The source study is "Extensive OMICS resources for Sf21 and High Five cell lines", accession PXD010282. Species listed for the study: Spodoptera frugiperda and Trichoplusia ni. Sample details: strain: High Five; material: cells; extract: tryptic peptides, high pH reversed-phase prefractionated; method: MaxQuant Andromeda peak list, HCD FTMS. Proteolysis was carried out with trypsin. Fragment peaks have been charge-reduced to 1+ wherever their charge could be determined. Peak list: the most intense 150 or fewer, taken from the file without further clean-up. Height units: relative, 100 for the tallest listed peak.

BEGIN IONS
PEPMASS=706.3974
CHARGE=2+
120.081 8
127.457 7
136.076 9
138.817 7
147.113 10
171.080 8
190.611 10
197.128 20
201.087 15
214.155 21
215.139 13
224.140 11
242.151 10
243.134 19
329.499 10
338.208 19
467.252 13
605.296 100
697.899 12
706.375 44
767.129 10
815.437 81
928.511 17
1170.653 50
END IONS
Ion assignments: 147.113 [y1] | 214.155 [a2] | 215.139 [int. LE-28] | 224.140 [b2-18] | 242.151 [b2] | 243.134 [int. LE] | 338.208 [b3-17] | 467.252 [b4-17] | 605.296 [y5] | 815.437 [y7] | 928.511 [y8] | 1170.653 [y10]
Putative peptide: QLLELPLPETMK
Certainty: 0.90
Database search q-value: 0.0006 | From protein: Protein RRNAD1 isoform X1 (LOC113501765, A0A7E5WDN8)